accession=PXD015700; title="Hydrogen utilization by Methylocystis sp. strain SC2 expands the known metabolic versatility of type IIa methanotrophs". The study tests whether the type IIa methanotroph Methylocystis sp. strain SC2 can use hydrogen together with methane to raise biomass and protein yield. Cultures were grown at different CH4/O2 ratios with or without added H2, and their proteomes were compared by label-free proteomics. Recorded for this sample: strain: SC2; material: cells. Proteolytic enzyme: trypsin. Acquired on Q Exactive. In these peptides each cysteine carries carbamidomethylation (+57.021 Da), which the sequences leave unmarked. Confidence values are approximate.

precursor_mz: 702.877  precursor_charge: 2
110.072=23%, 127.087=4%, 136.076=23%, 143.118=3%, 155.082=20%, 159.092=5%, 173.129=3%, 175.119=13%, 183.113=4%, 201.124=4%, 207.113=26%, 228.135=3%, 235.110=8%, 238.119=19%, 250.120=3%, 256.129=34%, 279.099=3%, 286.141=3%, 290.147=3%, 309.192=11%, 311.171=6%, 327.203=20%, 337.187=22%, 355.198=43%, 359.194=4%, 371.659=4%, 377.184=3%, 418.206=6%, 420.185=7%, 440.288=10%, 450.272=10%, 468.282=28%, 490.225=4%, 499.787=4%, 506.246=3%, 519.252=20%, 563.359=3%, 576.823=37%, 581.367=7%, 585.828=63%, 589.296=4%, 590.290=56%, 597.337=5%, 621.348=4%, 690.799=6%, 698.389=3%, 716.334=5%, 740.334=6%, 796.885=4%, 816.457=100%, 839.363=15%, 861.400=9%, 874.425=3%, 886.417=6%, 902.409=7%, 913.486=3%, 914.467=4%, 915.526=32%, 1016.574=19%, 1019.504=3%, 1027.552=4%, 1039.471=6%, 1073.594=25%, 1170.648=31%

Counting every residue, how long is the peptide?
13 residues long.

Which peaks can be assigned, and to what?
175.119 [y1], 418.206 [y3], 519.252 [y4], 590.290 [y5], 816.457 [y7], 915.526 [y8], 1016.574 [y9], 1073.594 [y10], 1170.648 [y11], 585.828 [y11^2], 621.348 [y12^2], 235.110 [b2], 490.225 [b5], 589.296 [b6], 499.787 [y9-H2O^2], 576.823 [y11-H2O^2], 207.113 [a2], 127.087 [internal-PG-CO], 155.082 [internal-PG], 173.129 [internal-TV-CO], 183.113 [internal-TV-H2O], 201.124 [internal-TV], 238.119 [internal-PGT-H2O], 256.129 [internal-PGT], 355.198 [internal-PGTV], 468.282 [internal-PGTVI], 581.367 [internal-PGTVII], 136.076 [immonium Y]

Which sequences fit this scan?
YAPGTVIIATNER
Match confidence: 99%
Other candidates: none close

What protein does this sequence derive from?
L,D-transpeptidase (F7D13_10805, A0ABX6EKA7, Methylocystis rosea), residues 76 to 88; number of other genes with the same peptide: 1.

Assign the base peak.
The peak at m/z 816.457 is assigned to y7, which represents the last 7 residues (IIATNER), charge 1+.